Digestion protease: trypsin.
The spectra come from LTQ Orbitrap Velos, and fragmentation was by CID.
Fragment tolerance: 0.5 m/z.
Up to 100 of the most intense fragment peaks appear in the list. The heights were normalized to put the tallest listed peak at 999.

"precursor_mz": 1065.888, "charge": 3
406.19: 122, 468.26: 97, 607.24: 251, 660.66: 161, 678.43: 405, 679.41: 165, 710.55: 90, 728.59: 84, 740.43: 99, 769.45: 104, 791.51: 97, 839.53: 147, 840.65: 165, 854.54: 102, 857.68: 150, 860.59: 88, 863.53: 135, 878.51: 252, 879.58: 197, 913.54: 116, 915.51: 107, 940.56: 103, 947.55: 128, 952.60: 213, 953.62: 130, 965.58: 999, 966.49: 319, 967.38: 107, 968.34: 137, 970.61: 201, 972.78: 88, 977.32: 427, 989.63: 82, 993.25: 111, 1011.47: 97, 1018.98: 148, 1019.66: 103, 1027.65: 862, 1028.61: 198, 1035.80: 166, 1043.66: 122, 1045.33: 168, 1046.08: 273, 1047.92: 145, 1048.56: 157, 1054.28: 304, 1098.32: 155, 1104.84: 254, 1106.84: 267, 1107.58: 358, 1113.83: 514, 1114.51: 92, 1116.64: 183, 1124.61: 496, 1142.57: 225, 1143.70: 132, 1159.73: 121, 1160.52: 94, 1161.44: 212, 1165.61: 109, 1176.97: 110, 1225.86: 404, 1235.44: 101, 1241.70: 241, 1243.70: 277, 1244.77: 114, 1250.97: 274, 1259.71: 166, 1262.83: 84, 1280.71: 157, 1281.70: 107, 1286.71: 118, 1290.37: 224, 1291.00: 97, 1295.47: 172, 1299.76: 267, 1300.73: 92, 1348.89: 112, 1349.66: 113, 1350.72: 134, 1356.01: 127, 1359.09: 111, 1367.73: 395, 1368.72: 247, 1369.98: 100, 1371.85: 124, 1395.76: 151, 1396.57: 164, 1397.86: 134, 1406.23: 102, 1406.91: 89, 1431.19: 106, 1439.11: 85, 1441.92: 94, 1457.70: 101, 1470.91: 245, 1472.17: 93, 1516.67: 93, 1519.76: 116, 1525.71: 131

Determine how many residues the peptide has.
Number of residues: 32.

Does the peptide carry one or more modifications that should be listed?
No modifications to list.

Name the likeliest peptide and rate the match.
#1 ITVATLEEITATQVTSGISDTVSSIANSSATK [0.99]

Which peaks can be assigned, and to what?
| m/z | ion |
|---|---|
| 965.58 | y10+ |
| 1027.65 | y21++ |
| 1113.83 | y23++ |
| 1124.61 | b11-H2O+ |
| 977.32 | y20++ |
| 678.43 | y7+ |
| 1225.86 | y25-H2O++ or b12-H2O+ |
| 1367.73 | y14+ |
| 966.49 | y10+ M+1 |
| 1054.28 | y22-H2O++ |
| 1243.70 | b12+ |
| 878.51 | y9+ |
| 607.24 | y6+ |
| 1368.72 | y14+ M+1 |
| 1470.91 | b14+ |
| 952.60 | b9-H2O+ |
| 970.61 | b9+ |
| 1295.47 | b26++ |
| 1259.71 | b25++ |
| 679.41 | y7+ M+1 |
| 1280.71 | y13+ |
| 1395.76 | b28++ |
| 839.53 | b8-H2O+ |
| 863.53 | y18++ |
| 1350.72 | y14-NH3+ |
| 953.62 | b9-H2O+ M+1 |
| 947.55 | y10-H2O+ |
| 1356.01 | y27++ |
| 1371.85 | b13+ |
| 406.19 | y4+ |
| 1043.66 | a10+ |
| 1159.73 | b23++ |
| 1244.77 | b12+ M+1 |
| 1349.66 | y14-H2O+ |
| 1165.61 | y12+ |
| 1281.70 | y13+ M+1 |
| 769.45 | y16++ |
| 1406.23 | y28++ |
| 791.51 | y8+ |
| 1441.92 | y29++ |

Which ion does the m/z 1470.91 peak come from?
Assignment for m/z 1470.91: b14+, i.e. the first 14 residues (ITVATLEEITATQV), charge 1+.

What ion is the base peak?
At m/z 965.58: y10+, corresponding to the last 10 residues (SSIANSSATK), charge 1+.

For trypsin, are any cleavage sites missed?
No, none.